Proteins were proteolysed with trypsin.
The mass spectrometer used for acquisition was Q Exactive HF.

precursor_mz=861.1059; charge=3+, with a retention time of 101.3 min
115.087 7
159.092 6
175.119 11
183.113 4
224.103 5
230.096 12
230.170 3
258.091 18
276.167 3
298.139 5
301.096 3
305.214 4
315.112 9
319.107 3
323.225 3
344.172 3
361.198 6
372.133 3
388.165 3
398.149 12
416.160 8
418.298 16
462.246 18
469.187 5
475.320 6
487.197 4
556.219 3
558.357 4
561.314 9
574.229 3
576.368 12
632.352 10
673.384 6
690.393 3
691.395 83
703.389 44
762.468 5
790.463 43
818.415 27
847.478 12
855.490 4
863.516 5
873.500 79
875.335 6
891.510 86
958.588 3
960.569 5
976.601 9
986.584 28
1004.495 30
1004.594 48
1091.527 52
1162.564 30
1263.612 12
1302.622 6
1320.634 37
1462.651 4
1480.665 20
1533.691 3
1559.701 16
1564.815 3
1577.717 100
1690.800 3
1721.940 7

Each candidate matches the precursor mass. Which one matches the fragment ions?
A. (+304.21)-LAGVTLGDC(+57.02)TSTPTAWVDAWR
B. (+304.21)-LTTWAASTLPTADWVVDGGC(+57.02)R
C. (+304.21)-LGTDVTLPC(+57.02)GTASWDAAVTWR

Choice C, (+304.21)-LGTDVTLPC(+57.02)GTASWDAAVTWR. b and y ion matches: 4 for A, 2 for B and 22 for C.

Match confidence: high, 99%
Annotation:
y1: 175.119
y2: 361.198
y3: 462.246
y4: 561.314
y5: 632.352
y6: 703.389
y7: 818.415
y8: 1004.495
y9: 1091.527
y10: 1162.564
y11: 1263.612
y12: 1320.634
y13: 1480.665
y14: 1577.717
y15: 1690.800
b1: 418.298
b2: 475.320
b3: 576.368
b4: 691.395
b5: 790.463
b6: 891.510
b7: 1004.594
y2-NH3: 344.172
y12-H2O: 1302.622
y13-H2O: 1462.651
y14-H2O: 1559.701
b3-H2O: 558.357
b4-H2O: 673.384
b6-H2O: 873.500
b7-H2O: 986.584
a5: 762.468
a6: 863.516
a7: 976.601
int PC(+57.02)-CO: 230.096
int PC(+57.02): 258.091
int C(+57.02)GT-H2O: 301.096
int PC(+57.02)G: 315.112
int C(+57.02)GT: 319.107
int PC(+57.02)GT: 416.160
int PC(+57.02)GTA: 487.197
int PC(+57.02)GTAS: 574.229
imm. W: 159.092
cleaved tag: 305.214